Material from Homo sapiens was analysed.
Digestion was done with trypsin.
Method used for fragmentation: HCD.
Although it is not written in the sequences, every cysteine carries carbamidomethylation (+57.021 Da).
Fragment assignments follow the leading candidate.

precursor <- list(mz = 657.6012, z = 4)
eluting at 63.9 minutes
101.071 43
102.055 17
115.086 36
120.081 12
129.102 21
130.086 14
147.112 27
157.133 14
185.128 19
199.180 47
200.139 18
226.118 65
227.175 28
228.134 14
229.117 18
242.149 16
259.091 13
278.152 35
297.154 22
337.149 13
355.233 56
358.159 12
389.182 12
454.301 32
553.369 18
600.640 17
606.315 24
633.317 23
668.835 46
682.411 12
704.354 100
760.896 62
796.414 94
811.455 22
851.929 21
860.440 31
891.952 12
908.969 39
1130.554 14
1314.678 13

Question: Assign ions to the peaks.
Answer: y(12)++ at 704.354, y(14)++ at 796.414, int(PQ) at 226.118, y(13)++ at 760.896, b(3)+ at 355.233, a(2)+ at 199.180, y(11)++ at 668.835, Imm-Q at 101.071, y(16)++ at 908.969, y(2)+ at 278.152, b(4)+ at 454.301, y(15)++ at 860.440, b(2)+ at 227.175, y(1)+ at 147.112, y(16)+++ at 606.315, y(10)++ at 633.317, int(PQA) at 297.154, b(7)+ at 811.455, y(1)-H2O+ at 129.102, y(15)-NH3++ at 851.929, int(AL) at 185.128, int(QV-CO) at 200.139, b(5)+ at 553.369, int(VE) at 229.117, Imm-E at 102.055, int(LQ) at 242.149, int(AL-CO) at 157.133, y(1)-NH3+ at 130.086, int(QV) at 228.134, int(EE) at 259.091, Imm-F at 120.081, int(VEE) at 358.159, b(6)+ at 682.411, y(3)-NH3+ at 389.182

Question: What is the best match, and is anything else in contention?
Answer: LLQVVEEPQALAAFLRDEQAQMK
Probability: 99%

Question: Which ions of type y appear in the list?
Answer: y1, y2, y10, y11, y12, y13, y14, y15 and y16.

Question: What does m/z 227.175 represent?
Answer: Identity of m/z 227.175: b(2)+ - the first 2 residues (LL), charge 1+.

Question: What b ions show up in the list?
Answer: b2, b3, b4, b5, b6 and b7.

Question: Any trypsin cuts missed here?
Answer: Missed cleavage count: 1; located after R16.